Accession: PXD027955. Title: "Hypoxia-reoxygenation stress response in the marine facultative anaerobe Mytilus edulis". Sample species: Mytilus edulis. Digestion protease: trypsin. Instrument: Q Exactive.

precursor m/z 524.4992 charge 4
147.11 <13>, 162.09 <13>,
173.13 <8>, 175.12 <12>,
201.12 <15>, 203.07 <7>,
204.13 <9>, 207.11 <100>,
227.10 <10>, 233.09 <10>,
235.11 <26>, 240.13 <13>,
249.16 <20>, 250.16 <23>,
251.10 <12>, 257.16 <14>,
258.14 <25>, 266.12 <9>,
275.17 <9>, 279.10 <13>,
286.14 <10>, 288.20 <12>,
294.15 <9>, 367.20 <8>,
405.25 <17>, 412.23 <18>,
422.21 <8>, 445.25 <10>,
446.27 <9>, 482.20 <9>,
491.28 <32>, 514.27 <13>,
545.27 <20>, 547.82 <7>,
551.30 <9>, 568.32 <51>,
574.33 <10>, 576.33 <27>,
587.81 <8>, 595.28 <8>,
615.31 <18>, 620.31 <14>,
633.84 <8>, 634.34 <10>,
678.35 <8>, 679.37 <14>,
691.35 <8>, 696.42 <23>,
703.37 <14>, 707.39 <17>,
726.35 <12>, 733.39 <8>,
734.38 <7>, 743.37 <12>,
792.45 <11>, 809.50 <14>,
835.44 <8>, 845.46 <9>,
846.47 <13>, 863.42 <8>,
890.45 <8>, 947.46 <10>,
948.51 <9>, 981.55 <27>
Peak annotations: 147.11 is y1, 275.17 is y2, 412.23 is y3, 568.32 is y5, 696.42 is y6, 809.50 is y7, 405.25 is y7 2+, 981.55 is y9, 491.28 is y9 2+, 547.82 is y10 2+, 576.33 is y11 2+, 633.84 is y12 2+, 691.35 is y13 2+, 235.11 is b2, 257.16 is y2-H2O, 258.14 is y2-NH3, 551.30 is y5-NH3, 207.11 is a2, 203.07 is int DS, 251.10 is int YD-CO, 266.12 is int HQ, 279.10 is int YD, 286.14 is int DGI, 294.15 is int GVH, 422.21 is int GVHQ, 634.34 is y12 2+ 13C
Proposed sequence: SFYDSNDDGIGDLKGVHQK - near certain
Calculated mass: 2093.9654 Da
Mass error: +1.1 ppm
Share of listed intensity explained: 53%
Backbone bonds with an ion: 12 of 18
From protein: SLC3A1 (MEDL_23333, A0A8S3RII7)
Location: 119-137
Residues whose order the peaks leave open: S1-F2, Y3-N6, G11-D12, G15-V16